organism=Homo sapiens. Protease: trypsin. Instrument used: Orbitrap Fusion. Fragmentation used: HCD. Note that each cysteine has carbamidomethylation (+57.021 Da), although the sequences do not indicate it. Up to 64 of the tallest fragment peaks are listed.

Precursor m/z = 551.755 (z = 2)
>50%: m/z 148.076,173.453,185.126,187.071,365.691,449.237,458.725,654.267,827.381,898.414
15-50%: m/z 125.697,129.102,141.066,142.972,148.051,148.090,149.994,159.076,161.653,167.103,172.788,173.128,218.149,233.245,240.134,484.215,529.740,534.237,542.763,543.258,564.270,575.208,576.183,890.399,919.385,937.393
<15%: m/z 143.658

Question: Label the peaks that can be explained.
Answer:
y1 +R[Label:13C(6)15N(4)]	185.126
y3 +TY	449.237
y4 +D	564.270
y5^2+ +R[Label:13C(6)15N(4)]	365.691
y7^2+ +AD	458.725
b2 +GE	187.071
b6	654.267
y6-H2O	827.381
y7-H2O	898.414
a2	159.076

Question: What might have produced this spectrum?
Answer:
1. GEADR[Label:13C(6)15N(4)]DTYR[Label:13C(6)15N(4)] (0.99)

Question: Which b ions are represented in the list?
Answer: b2 and b6.

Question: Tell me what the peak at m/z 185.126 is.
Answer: The ion y1 accounts for m/z 185.126: the last residue (R), charge 1+.